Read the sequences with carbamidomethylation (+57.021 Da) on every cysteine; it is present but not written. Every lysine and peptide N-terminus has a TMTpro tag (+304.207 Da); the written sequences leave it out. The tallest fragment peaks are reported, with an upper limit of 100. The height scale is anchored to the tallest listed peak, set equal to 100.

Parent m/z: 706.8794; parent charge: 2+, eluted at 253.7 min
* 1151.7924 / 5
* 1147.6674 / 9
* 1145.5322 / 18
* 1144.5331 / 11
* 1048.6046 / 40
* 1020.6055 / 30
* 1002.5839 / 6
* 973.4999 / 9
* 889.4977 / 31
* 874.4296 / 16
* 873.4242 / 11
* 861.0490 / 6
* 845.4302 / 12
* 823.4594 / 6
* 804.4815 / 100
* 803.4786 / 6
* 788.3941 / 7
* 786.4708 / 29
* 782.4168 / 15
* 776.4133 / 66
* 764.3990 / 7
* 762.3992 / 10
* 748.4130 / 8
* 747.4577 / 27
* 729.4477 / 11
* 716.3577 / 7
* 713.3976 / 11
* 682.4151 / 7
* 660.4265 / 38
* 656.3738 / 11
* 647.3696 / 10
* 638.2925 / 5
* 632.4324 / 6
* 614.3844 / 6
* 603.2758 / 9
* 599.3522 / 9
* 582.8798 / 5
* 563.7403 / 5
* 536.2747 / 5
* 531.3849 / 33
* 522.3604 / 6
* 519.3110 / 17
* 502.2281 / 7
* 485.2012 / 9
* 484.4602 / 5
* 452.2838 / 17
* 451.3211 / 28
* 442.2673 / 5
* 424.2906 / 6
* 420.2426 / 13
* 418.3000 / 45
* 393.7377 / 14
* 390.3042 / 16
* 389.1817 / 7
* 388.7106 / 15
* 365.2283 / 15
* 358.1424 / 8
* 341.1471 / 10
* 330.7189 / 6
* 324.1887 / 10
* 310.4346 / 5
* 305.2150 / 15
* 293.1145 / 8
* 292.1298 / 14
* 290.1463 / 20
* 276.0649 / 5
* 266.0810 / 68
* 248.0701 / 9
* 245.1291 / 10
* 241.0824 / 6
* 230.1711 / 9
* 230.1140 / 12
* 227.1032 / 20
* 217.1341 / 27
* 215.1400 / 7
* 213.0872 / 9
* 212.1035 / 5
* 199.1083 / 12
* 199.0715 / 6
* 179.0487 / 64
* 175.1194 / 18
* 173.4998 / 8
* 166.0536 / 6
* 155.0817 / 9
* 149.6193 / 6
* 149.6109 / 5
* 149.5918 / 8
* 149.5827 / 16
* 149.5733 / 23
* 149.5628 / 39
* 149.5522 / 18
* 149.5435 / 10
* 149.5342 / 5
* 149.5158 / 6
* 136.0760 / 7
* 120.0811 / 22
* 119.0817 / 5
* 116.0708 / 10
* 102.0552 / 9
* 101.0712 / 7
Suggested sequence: ILESGPFVSC
Confidence: 90%
Modified residues: only the fixed ones
Mass error: +7.1 ppm
Cleavages seen: 8 of 9
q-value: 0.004
Protein: Serotransferrin (TF, Q29443)
Protein's organism: Bos taurus
Matched peaks: 102.06 = Imm-E, 120.08 = Imm-F, 179.05 = y1, 248.07 = y2-H2O, 266.08 = y2, 305.22 = whole tag, 389.18 = internal SGPF, 390.30 = a1, 418.30 = b1, 531.38 = b2, 632.43 = a3, 660.43 = b3, 729.45 = b4-H2O, 747.46 = b4, 786.47 = b5-H2O, 804.48 = b5, 1020.61 = a7, 1048.60 = b7, 1147.67 = b8

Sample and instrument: Sample origin: Mus musculus. The digesting enzyme was trypsin. Data were collected with HCD fragmentation on Orbitrap Fusion.